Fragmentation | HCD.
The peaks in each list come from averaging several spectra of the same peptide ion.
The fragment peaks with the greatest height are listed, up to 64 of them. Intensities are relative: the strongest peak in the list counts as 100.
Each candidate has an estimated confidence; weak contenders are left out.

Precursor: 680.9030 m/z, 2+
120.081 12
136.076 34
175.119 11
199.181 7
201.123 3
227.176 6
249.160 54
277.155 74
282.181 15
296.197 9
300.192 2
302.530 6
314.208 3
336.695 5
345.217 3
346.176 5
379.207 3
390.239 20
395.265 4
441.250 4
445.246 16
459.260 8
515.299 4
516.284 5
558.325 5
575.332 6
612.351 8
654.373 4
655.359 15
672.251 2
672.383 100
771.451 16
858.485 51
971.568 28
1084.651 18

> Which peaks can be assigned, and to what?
{"175.119": "y1", "379.207": "y3", "575.332": "y5", "672.383": "y6", "336.695": "y6++", "771.451": "y7", "858.485": "y8", "971.568": "y9", "1084.651": "y10", "277.155": "b2", "390.239": "b3", "655.359": "y6-NH3", "249.160": "a2", "199.181": "LL-CO internal", "201.123": "LS internal", "227.176": "LL internal", "282.181": "LSV-H2O internal", "296.197": "LLS-H2O internal", "300.192": "LSV internal", "314.208": "LLS internal", "441.250": "PPVF internal", "120.081": "F immonium", "136.076": "Y immonium"}

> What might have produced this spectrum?
- IYLLSVPPVFGR	0.99